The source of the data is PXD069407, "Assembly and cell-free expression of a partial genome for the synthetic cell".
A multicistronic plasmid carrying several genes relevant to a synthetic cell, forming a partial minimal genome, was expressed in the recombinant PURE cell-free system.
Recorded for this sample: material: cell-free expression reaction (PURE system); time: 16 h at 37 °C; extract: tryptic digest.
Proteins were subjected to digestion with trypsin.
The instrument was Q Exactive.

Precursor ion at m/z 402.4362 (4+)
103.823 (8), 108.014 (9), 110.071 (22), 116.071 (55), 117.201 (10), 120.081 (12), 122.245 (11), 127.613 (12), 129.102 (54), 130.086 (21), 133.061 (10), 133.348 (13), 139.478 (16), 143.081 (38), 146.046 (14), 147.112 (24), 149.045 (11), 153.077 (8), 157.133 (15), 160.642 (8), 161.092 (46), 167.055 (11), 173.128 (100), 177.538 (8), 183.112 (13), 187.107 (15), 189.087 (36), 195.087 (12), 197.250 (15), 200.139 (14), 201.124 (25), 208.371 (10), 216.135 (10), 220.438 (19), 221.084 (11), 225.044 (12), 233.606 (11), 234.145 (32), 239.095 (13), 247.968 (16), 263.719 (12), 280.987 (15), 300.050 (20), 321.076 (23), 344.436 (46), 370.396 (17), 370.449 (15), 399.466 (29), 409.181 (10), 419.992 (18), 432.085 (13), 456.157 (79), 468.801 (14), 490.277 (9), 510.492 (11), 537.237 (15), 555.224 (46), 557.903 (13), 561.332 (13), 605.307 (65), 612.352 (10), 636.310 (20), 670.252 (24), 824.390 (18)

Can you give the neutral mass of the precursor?
1605.716 Da, found by subtracting 1.00728 from the m/z and multiplying the difference by 4.

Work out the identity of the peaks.
y1	147.11
y2	234.15
y3	456.16
y4	555.22
y5	670.25
b2	189.09
b8	824.39
y1-18	129.10
y1-17	130.09
y2-18	216.14
a2	161.09
int(VGHD)	409.18
imm(H)	110.07

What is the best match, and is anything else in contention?
STVGHDLNLDVC[Cysteinyl]SK 90%

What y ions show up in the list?
y1, y2, y3, y4 and y5.

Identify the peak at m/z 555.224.
Peak m/z 555.224 -> y4: the last 4 residues (VCSK), charge 1+.

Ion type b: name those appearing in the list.
b2 and b8.

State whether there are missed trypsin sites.
No missed sites.